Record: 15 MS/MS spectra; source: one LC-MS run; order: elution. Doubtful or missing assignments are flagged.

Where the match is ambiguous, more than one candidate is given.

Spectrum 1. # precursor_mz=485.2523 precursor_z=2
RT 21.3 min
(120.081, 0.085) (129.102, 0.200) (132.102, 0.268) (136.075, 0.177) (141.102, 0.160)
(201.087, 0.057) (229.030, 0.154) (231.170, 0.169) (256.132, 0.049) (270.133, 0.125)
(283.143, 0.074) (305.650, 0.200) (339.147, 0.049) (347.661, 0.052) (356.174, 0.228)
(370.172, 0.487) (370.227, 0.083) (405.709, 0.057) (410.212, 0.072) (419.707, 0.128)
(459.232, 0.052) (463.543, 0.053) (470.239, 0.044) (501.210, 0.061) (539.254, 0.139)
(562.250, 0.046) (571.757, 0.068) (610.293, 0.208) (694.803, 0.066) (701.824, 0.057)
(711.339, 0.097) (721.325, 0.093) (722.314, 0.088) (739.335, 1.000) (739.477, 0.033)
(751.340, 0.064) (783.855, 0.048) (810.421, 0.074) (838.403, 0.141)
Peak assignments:
132.102	y(1) +L
231.170	y(2) +V
410.212	b(3) +KSH(+57.02)
539.254	b(4) +E
270.133	b(4)²⁺
610.293	b(5) +A
305.650	b(5)²⁺
739.335	b(6) +E
370.172	b(6)²⁺
838.403	b(7) +V
419.707	b(7)²⁺
721.325	b(6)-H2O
722.314	b(6)-NH3
711.339	a(6)
201.087	internal EA
Interpretation: KSH(+57.02)EAEVL, probability 55%; or (+57.02)-KSHEAEVL, probability 15%
Neutral mass: 968.490 Da

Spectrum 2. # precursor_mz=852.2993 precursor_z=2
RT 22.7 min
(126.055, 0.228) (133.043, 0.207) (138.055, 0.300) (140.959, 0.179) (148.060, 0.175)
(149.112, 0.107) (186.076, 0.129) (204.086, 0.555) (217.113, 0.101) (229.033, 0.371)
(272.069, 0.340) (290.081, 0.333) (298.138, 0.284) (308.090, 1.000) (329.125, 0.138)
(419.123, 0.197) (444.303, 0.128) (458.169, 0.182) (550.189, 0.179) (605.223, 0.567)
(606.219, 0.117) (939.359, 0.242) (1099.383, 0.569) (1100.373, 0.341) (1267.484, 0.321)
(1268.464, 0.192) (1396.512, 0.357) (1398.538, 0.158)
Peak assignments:
148.060	y(1) +E
308.090	y(2) +C(+57.02)
605.223	y(5) +PAE
939.359	b(7)
1099.383	b(8) +C(+57.02)
550.189	b(8)²⁺
1267.484	b(10) +PA
1396.512	b(11) +E
290.081	y(2)-H2O
419.123	y(3)-H2O
298.138	internal PAE
458.169	internal C(+57.02)PAE
133.043	imm. C(cam)
Interpretation: (+27.99)-KKSC(+57.02)C(+57.02)SC(+57.02)C(+57.02)PAEC(+57.02)E, probability 30%
Neutral mass: 1702.584 Da

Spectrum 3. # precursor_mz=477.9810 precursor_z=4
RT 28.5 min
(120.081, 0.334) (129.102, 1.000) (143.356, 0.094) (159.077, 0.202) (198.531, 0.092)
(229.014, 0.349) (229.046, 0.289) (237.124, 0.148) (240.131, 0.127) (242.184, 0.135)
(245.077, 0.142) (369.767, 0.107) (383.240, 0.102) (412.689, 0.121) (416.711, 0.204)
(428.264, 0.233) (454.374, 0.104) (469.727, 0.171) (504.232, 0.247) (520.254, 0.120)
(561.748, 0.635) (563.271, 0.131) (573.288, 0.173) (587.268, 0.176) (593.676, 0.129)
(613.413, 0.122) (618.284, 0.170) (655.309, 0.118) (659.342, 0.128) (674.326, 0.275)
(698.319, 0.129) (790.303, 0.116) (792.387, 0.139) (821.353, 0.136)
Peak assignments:
655.309	y(5)
792.387	y(6) +H
504.232	y(8)²⁺ +SQ
561.748	y(9)²⁺ +D
618.284	y(10)²⁺ +I
573.288	b(5)
674.326	b(6) +T
245.077	y(2)-H2O
Interpretation: KSELDTIDSQHRVHED, probability 90%
PTMs: none
Monoisotopic mass: 1907.8973 Da
Intensity explained: 28%
Taxon: Homo sapiens
Neutral mass: 1907.895 Da
Residues whose order the peaks leave open: K1-D5, S9-Q10, R12-D16

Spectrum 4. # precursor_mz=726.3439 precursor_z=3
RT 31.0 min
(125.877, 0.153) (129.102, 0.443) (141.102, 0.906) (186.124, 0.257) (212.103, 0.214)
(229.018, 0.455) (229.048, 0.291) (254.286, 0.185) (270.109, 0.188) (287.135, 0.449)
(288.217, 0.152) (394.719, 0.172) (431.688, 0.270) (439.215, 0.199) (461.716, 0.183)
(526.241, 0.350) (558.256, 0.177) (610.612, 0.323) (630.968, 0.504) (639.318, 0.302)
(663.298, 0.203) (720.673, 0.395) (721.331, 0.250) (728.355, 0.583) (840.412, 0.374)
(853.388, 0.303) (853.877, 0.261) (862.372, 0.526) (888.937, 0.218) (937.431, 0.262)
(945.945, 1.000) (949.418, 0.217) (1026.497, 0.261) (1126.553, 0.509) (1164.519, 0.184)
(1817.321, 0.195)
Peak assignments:
287.135	y(3) +PNG
1126.553	y(10)
186.124	b(1) +(+57.02)-K
728.355	b(6)
461.716	b(8)²⁺ +HG
526.241	b(9)²⁺ +E
945.945	b(16)²⁺
270.109	y(3)-NH3
937.431	b(16)-NH3²⁺
720.673	parent-NH3³⁺
Interpretation: (+57.02)-KGDQELHGEPTRIQEDPNG, probability 15%; or KGD(+57.02)QELHGEPTRIQEDPNG, probability 10%; or KGDQE(+57.02)LHGEPTRIQEDPNG, probability 5%
Neutral mass: 2176.010 Da

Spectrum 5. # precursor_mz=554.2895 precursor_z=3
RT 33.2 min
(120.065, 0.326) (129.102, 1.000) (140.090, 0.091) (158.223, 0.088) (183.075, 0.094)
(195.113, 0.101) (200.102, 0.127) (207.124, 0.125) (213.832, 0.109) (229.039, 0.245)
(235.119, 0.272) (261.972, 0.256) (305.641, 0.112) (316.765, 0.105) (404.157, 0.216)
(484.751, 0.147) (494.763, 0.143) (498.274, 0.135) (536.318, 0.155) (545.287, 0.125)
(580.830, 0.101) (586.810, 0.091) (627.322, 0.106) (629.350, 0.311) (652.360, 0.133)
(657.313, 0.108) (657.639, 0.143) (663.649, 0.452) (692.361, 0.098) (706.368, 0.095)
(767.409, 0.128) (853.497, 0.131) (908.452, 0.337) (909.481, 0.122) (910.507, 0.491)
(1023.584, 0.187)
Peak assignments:
627.322	y(5)
853.497	y(7) +LL
910.507	y(8) +G
1023.584	y(9) +I
580.830	y(10)²⁺ +H
629.350	y(11)²⁺ +P
404.157	b(3) +KC(+57.02)D
Interpretation: KC(+57.02)DPHIGLLHR(+28.03)GTE, probability 35%
Neutral mass: 1659.847 Da

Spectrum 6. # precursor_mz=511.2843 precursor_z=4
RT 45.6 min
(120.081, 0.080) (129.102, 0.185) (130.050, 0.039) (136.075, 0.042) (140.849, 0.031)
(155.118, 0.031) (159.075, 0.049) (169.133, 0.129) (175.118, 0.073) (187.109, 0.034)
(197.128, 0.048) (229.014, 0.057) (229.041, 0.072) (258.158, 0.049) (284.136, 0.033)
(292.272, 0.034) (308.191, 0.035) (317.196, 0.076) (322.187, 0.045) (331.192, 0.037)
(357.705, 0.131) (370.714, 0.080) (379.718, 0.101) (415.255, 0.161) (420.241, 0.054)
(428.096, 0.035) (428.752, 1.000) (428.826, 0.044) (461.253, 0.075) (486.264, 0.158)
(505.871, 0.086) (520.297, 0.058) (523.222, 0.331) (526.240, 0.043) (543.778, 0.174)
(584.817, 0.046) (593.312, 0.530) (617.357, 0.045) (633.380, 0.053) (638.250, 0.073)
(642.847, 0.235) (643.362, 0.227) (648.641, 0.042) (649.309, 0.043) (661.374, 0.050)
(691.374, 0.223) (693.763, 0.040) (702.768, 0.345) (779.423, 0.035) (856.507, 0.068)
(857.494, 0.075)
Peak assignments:
175.118	y(1) +R
428.752	y(7)²⁺
486.264	y(8)²⁺ +D
543.778	y(9)²⁺ +D
593.312	y(10)²⁺ +V
642.847	y(11)²⁺ +V
691.374	y(12)²⁺ +P
461.253	y(12)³⁺
661.374	b(6)
331.192	b(6)²⁺
379.718	b(7)²⁺ +P
857.494	b(8) +V
643.362	b(6)-H2O
322.187	b(6)-H2O²⁺
370.714	b(7)-H2O²⁺
633.380	a(6)
169.133	internal PV-CO
197.128	internal PV
120.081	imm. F
Interpretation: KGR(+14.02)GFTPVVDDPVTERVR, probability 35%
Neutral mass: 2041.108 Da

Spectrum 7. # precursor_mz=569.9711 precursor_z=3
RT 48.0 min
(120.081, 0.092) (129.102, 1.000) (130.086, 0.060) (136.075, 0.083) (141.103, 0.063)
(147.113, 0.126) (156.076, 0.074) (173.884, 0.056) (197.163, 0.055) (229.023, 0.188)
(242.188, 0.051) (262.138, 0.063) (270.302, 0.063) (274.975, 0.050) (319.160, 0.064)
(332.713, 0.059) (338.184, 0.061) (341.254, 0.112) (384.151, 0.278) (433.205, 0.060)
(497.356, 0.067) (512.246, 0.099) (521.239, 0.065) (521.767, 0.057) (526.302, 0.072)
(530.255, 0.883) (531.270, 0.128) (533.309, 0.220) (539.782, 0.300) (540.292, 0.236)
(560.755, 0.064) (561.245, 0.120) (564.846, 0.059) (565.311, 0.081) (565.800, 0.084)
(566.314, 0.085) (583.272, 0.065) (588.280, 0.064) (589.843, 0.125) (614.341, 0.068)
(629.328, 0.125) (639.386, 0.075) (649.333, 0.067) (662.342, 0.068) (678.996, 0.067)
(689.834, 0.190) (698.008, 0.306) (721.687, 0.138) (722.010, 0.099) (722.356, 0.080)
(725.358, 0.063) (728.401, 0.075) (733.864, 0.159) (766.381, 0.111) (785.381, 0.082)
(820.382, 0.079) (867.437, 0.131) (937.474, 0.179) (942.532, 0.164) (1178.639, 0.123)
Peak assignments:
147.113	y(1) +K
262.138	y(2) +N(+0.98)
319.160	y(3) +G
433.205	y(5) +GG
530.255	y(6) +P
629.328	y(7) +V
766.381	y(8) +H
867.437	y(9) +T
733.864	y(15)²⁺
242.188	b(2) +KI
614.341	b(6)
728.401	b(7) +N
942.532	b(9) +IT
540.292	b(10)²⁺ +H
1178.639	b(11) +V
129.102	y(1)-H2O
130.086	y(1)-NH3
725.358	y(15)-NH3²⁺
141.103	b(3)-H2O²⁺
338.184	internal THV
384.151	internal PGGGN(+0.98)
Interpretation: KIGSLDNITHVPGGGN(+0.98)K, probability 99%
PTMs: deamidation on N16
Monoisotopic mass: 1706.8951 Da
Intensity explained: 50%
Taxon: Homo sapiens
Neutral mass: 1706.891 Da
Residues whose order the peaks leave open: K1-I2, G3-D6

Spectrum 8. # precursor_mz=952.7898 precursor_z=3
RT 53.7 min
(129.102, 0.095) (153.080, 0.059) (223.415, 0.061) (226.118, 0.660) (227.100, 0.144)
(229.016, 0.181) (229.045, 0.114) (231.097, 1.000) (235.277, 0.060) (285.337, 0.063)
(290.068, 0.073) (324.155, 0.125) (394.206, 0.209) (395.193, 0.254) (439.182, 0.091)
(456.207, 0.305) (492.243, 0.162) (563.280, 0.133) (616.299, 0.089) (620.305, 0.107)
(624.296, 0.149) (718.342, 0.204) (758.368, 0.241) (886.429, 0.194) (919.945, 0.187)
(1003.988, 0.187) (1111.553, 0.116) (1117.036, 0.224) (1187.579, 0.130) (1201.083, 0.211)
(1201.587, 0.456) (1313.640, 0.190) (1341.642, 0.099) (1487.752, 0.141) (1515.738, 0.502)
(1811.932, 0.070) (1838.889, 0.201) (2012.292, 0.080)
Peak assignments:
231.097	y(2) +PD
456.207	y(4) +PQ
624.296	y(6) +PA
1515.738	b(15)
758.368	b(15)²⁺
1838.889	b(18) +PPE
919.945	b(18)²⁺
1003.988	b(20)²⁺ +PA
1117.036	b(22)²⁺ +PE
1201.083	b(24)²⁺ +PA
1313.640	b(26)²⁺ +PQ
439.182	y(4)-NH3
226.118	internal PQ
227.100	internal PE
324.155	internal PPE
394.206	internal PAPQ
395.193	internal APPE
492.243	internal PPEPA
563.280	internal PAPEPA
620.305	internal PEPAPQ
1201.587	b(24)²⁺+i
Interpretation: KEATADQGSRLESAAPPEPAPEPAPQPD, probability 90%
PTMs: none
Monoisotopic mass: 2855.3573 Da
Intensity explained: 76%
Taxon: Homo sapiens
Neutral mass: 2855.348 Da
Residues whose order the peaks leave open: K1-A15, P16-E18, P19-A20, P21-E22, P23-A24, P25-Q26, P27-D28

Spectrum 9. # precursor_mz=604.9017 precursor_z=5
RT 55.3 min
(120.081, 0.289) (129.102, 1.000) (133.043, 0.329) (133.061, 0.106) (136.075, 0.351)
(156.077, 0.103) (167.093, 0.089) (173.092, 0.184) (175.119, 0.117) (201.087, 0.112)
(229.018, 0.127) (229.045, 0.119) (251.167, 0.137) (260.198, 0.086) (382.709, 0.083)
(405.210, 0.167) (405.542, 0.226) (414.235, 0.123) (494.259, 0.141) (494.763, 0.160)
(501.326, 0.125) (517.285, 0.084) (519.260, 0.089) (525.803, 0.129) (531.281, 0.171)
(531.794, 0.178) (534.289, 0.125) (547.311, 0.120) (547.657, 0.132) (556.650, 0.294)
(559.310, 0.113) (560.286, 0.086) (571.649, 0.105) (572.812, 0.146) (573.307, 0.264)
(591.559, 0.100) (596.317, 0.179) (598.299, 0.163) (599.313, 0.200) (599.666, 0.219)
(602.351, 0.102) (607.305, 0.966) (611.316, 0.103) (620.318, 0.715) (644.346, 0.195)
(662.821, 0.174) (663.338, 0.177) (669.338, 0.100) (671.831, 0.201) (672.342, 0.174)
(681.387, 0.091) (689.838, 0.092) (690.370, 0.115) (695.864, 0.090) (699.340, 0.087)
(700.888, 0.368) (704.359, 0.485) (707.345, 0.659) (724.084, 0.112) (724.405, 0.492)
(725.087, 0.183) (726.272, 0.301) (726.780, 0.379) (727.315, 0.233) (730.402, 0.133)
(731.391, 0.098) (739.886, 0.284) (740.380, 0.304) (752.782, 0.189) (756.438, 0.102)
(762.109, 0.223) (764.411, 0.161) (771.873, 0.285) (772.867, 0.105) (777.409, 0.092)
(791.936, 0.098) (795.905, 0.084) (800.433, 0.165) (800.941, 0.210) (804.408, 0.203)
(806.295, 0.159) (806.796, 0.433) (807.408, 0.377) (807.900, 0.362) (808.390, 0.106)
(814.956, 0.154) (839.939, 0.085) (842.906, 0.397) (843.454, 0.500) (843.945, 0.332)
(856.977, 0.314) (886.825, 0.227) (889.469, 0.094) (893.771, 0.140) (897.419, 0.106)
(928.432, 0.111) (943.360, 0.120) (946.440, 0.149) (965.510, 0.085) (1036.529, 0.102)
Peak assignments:
175.119	y(1) +R
501.326	y(4) +GLR
251.167	y(4)²⁺
494.259	y(8)²⁺
607.305	y(10)²⁺ +PE
405.210	y(10)³⁺
671.831	y(11)²⁺ +E
707.345	y(12)²⁺ +A
771.873	y(13)²⁺ +E
842.906	y(15)²⁺ +AA
534.289	b(10)²⁺
620.318	b(12)²⁺ +DG
704.359	b(14)²⁺ +PA
739.886	b(15)²⁺ +A
804.408	b(16)²⁺ +E
839.939	b(17)²⁺ +A
560.286	b(17)³⁺
897.419	b(26)³⁺
598.299	y(10)-H2O²⁺
662.821	y(11)-H2O²⁺
611.316	b(12)-H2O²⁺
695.864	b(14)-NH3²⁺
795.905	b(16)-NH3²⁺
120.081	imm. F
405.542	y(10)³⁺+i
494.763	y(8)²⁺+i
Interpretation: KTLPN(+0.98)GRDALDGPAAEAEPEHSFDGLRR, probability 75%
Neutral mass: 3019.472 Da

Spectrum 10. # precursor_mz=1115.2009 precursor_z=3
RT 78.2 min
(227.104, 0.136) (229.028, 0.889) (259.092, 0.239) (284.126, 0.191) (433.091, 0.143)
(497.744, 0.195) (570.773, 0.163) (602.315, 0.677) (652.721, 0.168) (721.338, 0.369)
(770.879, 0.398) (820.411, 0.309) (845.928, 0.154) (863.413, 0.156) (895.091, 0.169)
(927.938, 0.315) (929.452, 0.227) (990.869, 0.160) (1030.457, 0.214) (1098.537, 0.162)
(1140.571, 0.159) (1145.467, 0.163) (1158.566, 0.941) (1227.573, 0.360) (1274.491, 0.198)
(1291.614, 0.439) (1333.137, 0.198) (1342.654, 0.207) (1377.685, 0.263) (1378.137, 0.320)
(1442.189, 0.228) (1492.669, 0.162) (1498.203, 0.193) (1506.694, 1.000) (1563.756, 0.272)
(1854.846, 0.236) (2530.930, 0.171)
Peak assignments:
602.315	b(6)
929.452	b(9) +PET
1158.566	b(11) +TQ
721.338	b(14)²⁺ +PEG
770.879	b(15)²⁺ +V
820.411	b(16)²⁺ +V
1098.537	b(21)²⁺
1227.573	b(23)²⁺ +EE
1291.614	b(24)²⁺ +Q
1442.189	b(27)²⁺ +TAE
1506.694	b(28)²⁺ +E
1563.756	y(29)-H2O²⁺
1140.571	b(11)-H2O
570.773	b(11)-H2O²⁺
1333.137	b(25)-H2O²⁺
1498.203	b(28)-NH3²⁺
227.104	internal EP
259.092	internal EE
284.126	internal PEG
Interpretation: KAATTEPETTQPEGVVVN(+0.98)GREEEQTAEEILS, probability 80%
Neutral mass: 3342.581 Da

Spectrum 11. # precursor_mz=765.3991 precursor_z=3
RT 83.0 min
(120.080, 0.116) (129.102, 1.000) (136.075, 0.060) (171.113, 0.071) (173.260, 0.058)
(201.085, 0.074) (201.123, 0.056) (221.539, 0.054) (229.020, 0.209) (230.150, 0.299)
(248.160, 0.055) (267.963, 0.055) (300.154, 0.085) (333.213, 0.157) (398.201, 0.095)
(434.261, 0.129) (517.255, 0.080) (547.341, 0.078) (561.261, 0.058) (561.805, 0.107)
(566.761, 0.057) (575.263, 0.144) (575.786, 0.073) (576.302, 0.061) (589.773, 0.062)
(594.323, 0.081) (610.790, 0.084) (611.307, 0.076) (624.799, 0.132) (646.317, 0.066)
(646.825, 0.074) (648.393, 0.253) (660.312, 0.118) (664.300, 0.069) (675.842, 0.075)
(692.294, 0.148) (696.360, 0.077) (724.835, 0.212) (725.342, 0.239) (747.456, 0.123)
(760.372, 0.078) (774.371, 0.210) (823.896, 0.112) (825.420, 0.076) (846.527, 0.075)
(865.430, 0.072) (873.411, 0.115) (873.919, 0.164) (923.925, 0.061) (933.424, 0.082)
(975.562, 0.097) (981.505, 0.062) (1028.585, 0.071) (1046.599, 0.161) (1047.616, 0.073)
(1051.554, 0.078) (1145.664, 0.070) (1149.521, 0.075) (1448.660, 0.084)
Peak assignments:
333.213	y(3) +KSV
434.261	y(4) +T
547.341	y(5) +I
648.393	y(6) +T
747.456	y(7) +V
846.527	y(8) +V
975.562	y(9) +E
1046.599	y(10) +A
1145.664	y(11) +V
692.294	b(6)
1149.521	b(10)
575.263	b(10)²⁺
624.799	b(11)²⁺ +V
660.312	b(12)²⁺ +A
1448.660	b(13) +E
724.835	b(13)²⁺
774.371	b(14)²⁺ +V
823.896	b(15)²⁺ +V
981.505	b(18)²⁺ +TIT
1028.585	y(10)-H2O
398.201	b(4)-H3PO4
594.323	b(6)-H3PO4
1051.554	b(10)-H3PO4
566.761	b(10)-NH3²⁺
675.842	b(13)-H3PO4²⁺
865.430	b(16)-H2O²⁺
664.300	a(6)
171.113	internal AV
201.085	internal AE
201.123	internal VT
230.150	internal TK
300.154	internal EAV
725.342	b(13)²⁺+i
Interpretation: KAES(+79.97)PVKEEAVAEVVTITKSV, probability 95%
PTMs: phosphorylation on S4
Monoisotopic mass: 2293.1818 Da
Intensity explained: 56%
Taxon: Homo sapiens
Neutral mass: 2293.175 Da
Residues whose order the peaks leave open: K1-V6, K7-A10, K19-V21

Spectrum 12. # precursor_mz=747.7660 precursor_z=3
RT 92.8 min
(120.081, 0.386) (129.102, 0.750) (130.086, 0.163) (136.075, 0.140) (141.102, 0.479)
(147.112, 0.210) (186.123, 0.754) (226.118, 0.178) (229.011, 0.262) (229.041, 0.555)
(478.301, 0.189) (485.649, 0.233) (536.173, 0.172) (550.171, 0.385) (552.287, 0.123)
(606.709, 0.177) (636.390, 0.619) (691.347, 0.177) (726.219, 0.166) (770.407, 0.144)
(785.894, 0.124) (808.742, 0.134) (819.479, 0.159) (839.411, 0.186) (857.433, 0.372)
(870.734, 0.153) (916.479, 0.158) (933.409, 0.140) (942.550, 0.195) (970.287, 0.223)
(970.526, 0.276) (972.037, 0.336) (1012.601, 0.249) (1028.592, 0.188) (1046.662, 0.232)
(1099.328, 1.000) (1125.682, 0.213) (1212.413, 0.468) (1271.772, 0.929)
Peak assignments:
147.112	y(1) +K
478.301	y(4) +FAI
1046.662	y(9)
1271.772	y(11) +PQ
636.390	y(11)²⁺
972.037	y(17)²⁺
1028.592	y(18)²⁺ +I
186.123	b(1) +(+57.02)-K
770.407	b(6)
857.433	b(7) +S
970.526	b(8) +I
129.102	y(1)-H2O
130.086	y(1)-NH3
141.102	b(2)-H2O²⁺
839.411	b(7)-H2O
226.118	internal PQ
120.081	imm. F
Interpretation: (+57.02)-KILEDNSIPQVKDIIFAIK, probability 30%; or K(+57.02)ILEDNSIPQVKDIIFAIK, probability 10%
Neutral mass: 2240.276 Da

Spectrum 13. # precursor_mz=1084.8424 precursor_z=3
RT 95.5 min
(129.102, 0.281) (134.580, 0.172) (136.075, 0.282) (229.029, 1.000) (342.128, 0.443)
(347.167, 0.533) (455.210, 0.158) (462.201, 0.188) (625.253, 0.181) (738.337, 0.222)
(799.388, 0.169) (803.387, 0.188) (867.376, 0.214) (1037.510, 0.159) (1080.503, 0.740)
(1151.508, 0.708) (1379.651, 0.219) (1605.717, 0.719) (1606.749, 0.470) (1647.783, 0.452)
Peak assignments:
347.167	y(3) +GDR
462.201	y(4) +N(+0.98)
625.253	y(5) +Y
738.337	y(6) +I
867.376	y(7) +E
1080.503	y(10) +GGV
1379.651	y(13) +DIA
1605.717	y(15) +PE
803.387	y(15)²⁺
799.388	b(7)
1647.783	b(14)
342.128	internal PED
455.210	internal LPED
136.075	imm. Y
Interpretation: KNDVDVQIDQESYLPEDIAGGVEIYN(+0.98)GDR, probability 90%
PTMs: deamidation on N26
Monoisotopic mass: 3251.5106 Da
Intensity explained: 63%
Taxon: Homo sapiens
Neutral mass: 3251.505 Da
Residues whose order the peaks leave open: K1-Q7, I8-L14, P15-E16, D17-A19, G20-V22, G27-R29

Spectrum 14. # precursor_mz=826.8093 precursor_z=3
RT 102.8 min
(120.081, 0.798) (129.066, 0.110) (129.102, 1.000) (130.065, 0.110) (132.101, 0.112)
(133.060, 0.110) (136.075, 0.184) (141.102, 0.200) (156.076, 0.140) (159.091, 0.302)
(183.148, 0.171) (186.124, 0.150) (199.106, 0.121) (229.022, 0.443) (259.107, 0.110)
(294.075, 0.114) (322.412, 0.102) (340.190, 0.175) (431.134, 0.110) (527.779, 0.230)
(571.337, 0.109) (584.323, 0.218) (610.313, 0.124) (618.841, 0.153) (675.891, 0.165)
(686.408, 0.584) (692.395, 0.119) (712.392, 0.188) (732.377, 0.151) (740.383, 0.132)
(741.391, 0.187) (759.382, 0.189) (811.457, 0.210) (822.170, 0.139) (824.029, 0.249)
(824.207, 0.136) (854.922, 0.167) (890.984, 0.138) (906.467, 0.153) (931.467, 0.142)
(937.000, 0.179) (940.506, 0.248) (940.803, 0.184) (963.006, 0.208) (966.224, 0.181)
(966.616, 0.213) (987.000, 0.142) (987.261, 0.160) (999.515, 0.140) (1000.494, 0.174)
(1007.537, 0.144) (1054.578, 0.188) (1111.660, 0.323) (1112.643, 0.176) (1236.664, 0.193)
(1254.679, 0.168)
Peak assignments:
686.408	y(6)
1111.660	y(11)
186.124	b(1) +(+57.02)-K
712.392	b(6)
811.457	b(7) +V
940.506	b(8) +E
527.779	b(9)²⁺ +N
584.323	b(10)²⁺ +I
1254.679	b(11) +S
741.391	b(14)²⁺ +IGG
571.337	y(5)-H2O
1236.664	b(11)-H2O
618.841	b(11)-H2O²⁺
Interpretation: (+57.02)-KPSTLQVENISIGGVLVPLELKS, probability 25%; or K(+57.02)PSTLQVENISIGGVLVPLELKS, probability 5%
Neutral mass: 2477.406 Da

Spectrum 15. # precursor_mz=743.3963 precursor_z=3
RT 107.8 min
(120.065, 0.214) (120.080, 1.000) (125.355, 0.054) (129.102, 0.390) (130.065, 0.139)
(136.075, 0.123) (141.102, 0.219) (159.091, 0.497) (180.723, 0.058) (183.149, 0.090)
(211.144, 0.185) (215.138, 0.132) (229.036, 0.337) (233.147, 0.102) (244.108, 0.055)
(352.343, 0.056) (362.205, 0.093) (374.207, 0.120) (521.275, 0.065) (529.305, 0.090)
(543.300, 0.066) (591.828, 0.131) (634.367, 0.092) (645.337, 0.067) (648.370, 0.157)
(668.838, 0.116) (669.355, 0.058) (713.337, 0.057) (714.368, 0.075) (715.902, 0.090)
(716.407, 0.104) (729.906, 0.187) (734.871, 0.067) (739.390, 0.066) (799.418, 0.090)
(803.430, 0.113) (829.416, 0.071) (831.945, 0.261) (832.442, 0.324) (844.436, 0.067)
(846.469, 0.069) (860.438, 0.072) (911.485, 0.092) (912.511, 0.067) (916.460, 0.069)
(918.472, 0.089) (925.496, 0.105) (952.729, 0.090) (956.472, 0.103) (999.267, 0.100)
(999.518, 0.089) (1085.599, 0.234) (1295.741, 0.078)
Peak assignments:
120.065	y(1) +T
233.147	y(2) +L
1085.599	b(9)
543.300	b(9)²⁺
591.828	b(10)²⁺ +P
1295.741	b(11) +L
648.370	b(11)²⁺
729.906	b(12)²⁺ +Y
803.430	b(13)²⁺ +F
831.945	b(14)²⁺ +G
215.138	y(2)-H2O
362.205	y(3)-H2O
916.460	b(15)-NH3²⁺
183.149	internal LP-CO
211.144	internal LP
244.108	internal GW
374.207	internal PLY
521.275	internal PLYF
120.080	imm. F
136.075	imm. Y
159.091	imm. W
832.442	b(14)²⁺+i
Interpretation: KPGLEK(+57.02)DFLPLYFGWFLT, probability 15%; or KPGLEKD(+57.02)FLPLYFGWFLT, probability 15%; or KPGLE(+57.02)KDFLPLYFGWFLT, probability 10%
Neutral mass: 2227.167 Da

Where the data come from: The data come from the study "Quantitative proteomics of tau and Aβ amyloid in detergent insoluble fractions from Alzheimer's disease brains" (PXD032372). Origin (species): Homo sapiens. Recorded for this sample: material: frontal cortex; clinical group: Alzheimer's disease. Peptides were generated by digestion with Lys-N. Fragment spectra were generated by HCD and measured on Orbitrap Eclipse.